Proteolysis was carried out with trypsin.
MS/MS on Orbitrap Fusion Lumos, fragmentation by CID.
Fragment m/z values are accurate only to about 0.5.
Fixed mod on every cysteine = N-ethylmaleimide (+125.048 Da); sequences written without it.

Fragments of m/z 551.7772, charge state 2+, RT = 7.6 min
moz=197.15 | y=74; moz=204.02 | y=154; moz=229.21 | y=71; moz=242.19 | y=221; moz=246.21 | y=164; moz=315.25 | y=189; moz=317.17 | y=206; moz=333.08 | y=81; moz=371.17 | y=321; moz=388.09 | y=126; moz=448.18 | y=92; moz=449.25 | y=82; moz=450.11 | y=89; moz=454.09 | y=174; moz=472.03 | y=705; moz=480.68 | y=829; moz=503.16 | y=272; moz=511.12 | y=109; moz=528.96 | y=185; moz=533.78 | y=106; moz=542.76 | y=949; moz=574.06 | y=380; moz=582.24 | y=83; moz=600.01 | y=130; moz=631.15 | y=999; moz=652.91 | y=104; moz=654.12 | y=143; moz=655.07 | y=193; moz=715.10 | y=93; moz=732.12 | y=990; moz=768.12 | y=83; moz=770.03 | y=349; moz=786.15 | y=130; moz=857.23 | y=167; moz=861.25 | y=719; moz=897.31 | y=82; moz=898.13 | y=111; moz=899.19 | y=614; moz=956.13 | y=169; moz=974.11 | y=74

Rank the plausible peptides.
AAVETGADAAAR
Chance of being right: 99%

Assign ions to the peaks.
631.15 [y7], 732.12 [y8], 542.76 [precursor-H2O++], 480.68 [y10++], 861.25 [y9], 472.03 [b5], 574.06 [y6], 371.17 [b4], 503.16 [y5], 242.19 [b3], 317.17 [y3], 528.96 [b6], 454.09 [b5-H2O], 857.23 [b10], 246.21 [y2], 786.15 [b9], 600.01 [b7], 388.09 [y4], 511.12 [b6-H2O], 715.10 [b8], 582.24 [b7-H2O], 768.12 [b9-H2O], 229.21 [y2-NH3]